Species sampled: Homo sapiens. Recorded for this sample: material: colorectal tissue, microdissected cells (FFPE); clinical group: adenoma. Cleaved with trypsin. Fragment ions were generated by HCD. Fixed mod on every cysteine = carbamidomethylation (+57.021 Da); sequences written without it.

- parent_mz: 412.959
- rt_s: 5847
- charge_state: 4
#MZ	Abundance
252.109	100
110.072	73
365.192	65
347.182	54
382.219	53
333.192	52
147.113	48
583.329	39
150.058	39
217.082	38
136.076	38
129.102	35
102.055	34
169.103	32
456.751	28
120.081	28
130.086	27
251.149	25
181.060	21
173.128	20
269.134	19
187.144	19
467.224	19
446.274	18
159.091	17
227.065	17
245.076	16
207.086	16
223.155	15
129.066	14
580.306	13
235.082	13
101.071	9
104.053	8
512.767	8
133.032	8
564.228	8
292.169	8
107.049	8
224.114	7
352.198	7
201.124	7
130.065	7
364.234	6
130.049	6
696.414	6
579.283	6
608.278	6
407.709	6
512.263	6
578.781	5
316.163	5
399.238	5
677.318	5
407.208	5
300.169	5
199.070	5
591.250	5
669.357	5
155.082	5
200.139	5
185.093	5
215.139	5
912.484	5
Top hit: HNIQDEDTIHIWK
ID confidence: 99%
Close rivals: none close
Mods: none; Elemental formula: C73H109N21O23; Monoisotopic mass: 1647.8005 Da; Bond coverage: 11 of 12; Source protein: Plexin-B2 (PLXNB2, O15031); Residues: 1668-1680; Organism: Homo sapiens; Observed mass: 1647.807 Da; Order taken from the database: H1-N2
Fragment matches:
m/z 252.11: b2+
m/z 110.07: H immonium
m/z 365.19: b3+
m/z 347.18: b3-H2O+
m/z 333.19: y2+
m/z 147.11: y1+
m/z 583.33: y4+
m/z 217.08: int(DT)
m/z 129.10: y1-H2O+
m/z 102.06: E immonium
m/z 456.75: y7++
m/z 130.09: y1-NH3+
m/z 251.15: int(IH)
m/z 187.14: int(TI-CO)
m/z 467.22: int(DTIH)
m/z 446.27: y3+
m/z 159.09: W immonium
m/z 227.07: int(DE-H2O)
m/z 245.08: int(DE)
m/z 223.16: int(IH-CO)
m/z 235.08: b2-NH3+
m/z 101.07: Q immonium
m/z 512.77: y8-NH3++
m/z 292.17: y4++
m/z 224.11: a2+
m/z 352.20: int(TIH)
m/z 364.23: int(IHI)
m/z 696.41: y5+
m/z 579.28: y9++ M+1
m/z 608.28: b5+
m/z 512.26: y8-H2O++
m/z 578.78: y9++
m/z 316.16: y2-NH3+
m/z 399.24: y6++
m/z 300.17: int(IW)
m/z 199.07: int(DT-H2O)
m/z 591.25: b5-NH3+
m/z 215.14: int(TI)
m/z 912.48: y7+